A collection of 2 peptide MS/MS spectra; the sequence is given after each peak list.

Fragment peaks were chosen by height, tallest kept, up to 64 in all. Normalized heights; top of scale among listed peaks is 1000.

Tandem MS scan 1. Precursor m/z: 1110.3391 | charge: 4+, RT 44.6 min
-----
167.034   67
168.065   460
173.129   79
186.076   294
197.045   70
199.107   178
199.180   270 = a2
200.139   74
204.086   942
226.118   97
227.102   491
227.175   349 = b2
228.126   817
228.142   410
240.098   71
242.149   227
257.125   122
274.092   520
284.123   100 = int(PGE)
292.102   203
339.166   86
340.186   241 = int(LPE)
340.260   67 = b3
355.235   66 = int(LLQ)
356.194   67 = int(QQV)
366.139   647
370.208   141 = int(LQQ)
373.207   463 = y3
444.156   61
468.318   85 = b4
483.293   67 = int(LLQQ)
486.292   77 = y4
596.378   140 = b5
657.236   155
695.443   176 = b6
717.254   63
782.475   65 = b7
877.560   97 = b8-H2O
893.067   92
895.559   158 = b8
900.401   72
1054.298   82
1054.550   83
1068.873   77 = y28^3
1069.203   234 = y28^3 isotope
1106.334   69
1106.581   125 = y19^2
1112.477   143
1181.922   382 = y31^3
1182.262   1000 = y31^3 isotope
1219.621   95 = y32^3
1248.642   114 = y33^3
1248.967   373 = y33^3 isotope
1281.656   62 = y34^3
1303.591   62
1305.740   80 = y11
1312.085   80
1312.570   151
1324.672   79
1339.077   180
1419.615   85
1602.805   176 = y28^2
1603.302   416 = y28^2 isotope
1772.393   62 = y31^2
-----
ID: LLLQQVSLPELPGEYSMKVTGEGC(cam)VYLQTSLKYNILPEK [90%]
Modified residues: carbamidomethylation on C24 | Bonds covered: 12 of 38

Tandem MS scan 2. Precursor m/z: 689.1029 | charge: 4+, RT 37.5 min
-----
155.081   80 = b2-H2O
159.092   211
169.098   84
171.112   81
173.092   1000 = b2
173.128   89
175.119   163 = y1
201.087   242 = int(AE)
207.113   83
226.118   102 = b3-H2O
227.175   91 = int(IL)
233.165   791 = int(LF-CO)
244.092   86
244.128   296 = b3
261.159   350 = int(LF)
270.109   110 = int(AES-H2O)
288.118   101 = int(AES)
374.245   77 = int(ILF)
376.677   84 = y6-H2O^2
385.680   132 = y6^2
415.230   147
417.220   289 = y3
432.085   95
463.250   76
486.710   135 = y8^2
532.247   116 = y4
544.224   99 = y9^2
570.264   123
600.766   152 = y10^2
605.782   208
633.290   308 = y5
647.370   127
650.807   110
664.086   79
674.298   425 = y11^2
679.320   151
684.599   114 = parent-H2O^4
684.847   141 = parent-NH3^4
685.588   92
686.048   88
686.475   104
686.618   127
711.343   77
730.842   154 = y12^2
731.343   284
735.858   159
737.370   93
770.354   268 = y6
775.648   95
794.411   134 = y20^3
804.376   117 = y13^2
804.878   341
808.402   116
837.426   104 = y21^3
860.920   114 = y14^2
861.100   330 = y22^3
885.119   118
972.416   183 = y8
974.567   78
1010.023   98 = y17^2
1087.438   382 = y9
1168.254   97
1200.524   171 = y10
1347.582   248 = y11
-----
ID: TAAESFKGKILFIFIDSDHTDNQR [99%]
Modified residues: none | Bonds covered: 16 of 23

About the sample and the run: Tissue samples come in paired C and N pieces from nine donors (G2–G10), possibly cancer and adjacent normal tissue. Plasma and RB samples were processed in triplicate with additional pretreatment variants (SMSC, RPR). Digestion was done with trypsin. Fragmentation method: HCD.